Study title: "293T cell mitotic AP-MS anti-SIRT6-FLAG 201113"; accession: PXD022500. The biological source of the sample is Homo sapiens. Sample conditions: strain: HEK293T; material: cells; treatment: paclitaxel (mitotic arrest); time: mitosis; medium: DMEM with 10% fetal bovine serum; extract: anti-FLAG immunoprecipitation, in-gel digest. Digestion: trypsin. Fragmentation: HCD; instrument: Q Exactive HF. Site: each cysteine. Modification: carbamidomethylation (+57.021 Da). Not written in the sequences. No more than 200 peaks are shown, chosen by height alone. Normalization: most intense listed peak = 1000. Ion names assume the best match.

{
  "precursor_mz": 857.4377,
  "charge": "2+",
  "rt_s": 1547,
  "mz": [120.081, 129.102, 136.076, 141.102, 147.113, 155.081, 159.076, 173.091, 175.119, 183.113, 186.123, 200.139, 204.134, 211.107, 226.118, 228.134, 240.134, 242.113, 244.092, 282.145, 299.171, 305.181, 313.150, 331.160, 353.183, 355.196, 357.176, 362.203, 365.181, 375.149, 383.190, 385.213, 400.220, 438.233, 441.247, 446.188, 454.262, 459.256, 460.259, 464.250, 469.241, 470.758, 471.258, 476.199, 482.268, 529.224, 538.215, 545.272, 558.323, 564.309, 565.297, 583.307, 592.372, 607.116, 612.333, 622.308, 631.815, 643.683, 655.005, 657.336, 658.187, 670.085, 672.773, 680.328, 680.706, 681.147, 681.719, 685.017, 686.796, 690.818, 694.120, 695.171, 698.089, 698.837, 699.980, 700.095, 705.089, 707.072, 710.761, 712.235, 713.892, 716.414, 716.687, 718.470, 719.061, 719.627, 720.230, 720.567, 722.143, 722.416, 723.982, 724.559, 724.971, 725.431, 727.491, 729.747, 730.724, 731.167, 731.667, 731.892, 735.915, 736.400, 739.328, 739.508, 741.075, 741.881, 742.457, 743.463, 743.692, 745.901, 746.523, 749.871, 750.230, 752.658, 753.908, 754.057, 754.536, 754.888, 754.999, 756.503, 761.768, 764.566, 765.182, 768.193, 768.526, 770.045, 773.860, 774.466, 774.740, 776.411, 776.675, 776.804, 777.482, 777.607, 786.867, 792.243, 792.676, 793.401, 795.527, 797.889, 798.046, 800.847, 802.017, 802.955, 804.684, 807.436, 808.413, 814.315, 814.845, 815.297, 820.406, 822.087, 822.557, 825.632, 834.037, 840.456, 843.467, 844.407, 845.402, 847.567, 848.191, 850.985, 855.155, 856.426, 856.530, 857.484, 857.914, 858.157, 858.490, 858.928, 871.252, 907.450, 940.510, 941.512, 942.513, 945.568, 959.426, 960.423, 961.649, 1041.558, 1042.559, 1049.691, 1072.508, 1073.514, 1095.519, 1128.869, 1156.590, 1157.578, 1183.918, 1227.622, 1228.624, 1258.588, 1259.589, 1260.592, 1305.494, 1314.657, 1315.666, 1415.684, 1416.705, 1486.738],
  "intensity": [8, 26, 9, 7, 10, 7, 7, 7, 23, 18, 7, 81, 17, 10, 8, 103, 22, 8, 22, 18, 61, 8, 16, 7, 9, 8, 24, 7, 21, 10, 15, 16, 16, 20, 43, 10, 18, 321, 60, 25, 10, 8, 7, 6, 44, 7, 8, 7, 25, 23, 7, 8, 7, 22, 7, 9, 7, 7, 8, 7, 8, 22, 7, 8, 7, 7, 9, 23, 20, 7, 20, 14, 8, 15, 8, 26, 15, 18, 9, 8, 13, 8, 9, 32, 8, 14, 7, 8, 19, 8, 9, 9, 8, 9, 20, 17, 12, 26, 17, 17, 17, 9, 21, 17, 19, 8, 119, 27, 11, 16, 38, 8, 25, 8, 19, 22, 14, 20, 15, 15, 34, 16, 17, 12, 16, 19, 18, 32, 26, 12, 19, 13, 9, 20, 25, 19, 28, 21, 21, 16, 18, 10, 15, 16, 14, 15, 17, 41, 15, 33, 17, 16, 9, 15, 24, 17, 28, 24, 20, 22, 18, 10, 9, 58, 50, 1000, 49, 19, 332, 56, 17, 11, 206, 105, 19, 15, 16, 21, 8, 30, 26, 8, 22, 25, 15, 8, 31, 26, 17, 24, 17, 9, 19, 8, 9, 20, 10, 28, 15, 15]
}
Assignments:
129.102  y1-H2O
147.113  y1
186.123  y2-H2O
200.139  a2
204.134  y2
211.107  b2-NH3
228.134  b2
282.145  b3-NH3
299.171  b3
305.181  y3
313.150  int(PGTG)
331.160  int(ATSA)
355.196  int(TVPG)
362.203  y4
375.149  int(TSAD)
383.190  b4-NH3
400.220  b4
441.247  y5-H2O
459.256  y5
460.259  y5 13C
469.241  b5-H2O
470.758  y10 2+
471.258  y10 2+ 13C
558.323  y6
940.510  y10
941.512  y10 13C
942.513  y10 13C2
1041.558  y11
1042.559  y11 13C
1156.590  y12
1227.622  y13
1228.624  y13 13C
1314.657  y14
1315.666  y14 13C
1486.738  y16
Sequence: NLATSADTPPSTVPGTGK 0.99
Modifications: none | Mass error: +1.6 ppm | Share of listed intensity explained: 25% | Bonds covered: 13 of 17 | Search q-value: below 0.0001 | Organism: Homo sapiens | Order taken from the database: N1-L2, P9-T12